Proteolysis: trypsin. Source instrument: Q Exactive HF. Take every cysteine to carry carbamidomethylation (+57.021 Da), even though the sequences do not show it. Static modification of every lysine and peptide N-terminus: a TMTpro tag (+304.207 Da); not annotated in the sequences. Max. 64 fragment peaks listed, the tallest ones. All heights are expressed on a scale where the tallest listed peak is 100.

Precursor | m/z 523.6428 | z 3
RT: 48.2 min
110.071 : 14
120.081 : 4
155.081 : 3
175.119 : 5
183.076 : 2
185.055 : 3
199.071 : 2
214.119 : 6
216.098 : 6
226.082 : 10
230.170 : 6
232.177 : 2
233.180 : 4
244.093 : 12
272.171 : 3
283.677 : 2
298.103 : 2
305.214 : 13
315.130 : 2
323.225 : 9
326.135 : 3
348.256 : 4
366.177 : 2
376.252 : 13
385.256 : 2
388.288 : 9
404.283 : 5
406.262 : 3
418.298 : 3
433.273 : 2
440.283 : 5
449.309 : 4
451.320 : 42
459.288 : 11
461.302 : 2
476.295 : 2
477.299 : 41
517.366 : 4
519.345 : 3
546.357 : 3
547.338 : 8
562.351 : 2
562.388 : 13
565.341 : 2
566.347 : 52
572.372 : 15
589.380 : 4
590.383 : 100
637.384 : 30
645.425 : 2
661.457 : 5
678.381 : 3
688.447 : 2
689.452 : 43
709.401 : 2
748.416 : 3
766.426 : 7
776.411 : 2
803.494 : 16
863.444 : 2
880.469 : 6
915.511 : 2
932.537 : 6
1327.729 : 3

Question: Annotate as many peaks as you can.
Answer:
ion	m/z
y1 +K	451.32
y2 +D	566.35
y2++	283.68
y3 +A	637.38
y4 +E	766.43
y5 +N	880.47
b1 +A	376.25
b2 +T	477.30
b3 +L	590.38
b4 +V	689.45
b5 +N	803.49
b6 +E	932.54
y4-H2O	748.42
y5-NH3	863.44
b2-H2O	459.29
b3-H2O	572.37
b6-NH3	915.51
a1	348.26
a2	449.31
a3	562.39
a4	661.46
int(VN)	214.12
int(NE-CO)	216.10
int(NE-H2O)	226.08
int(NE)	244.09
int(NEA)	315.13
whole tag	305.21

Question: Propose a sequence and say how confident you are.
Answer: ATLVNEADK
Confidence in the match: near certain

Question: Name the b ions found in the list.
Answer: b1, b2, b3, b4, b5 and b6.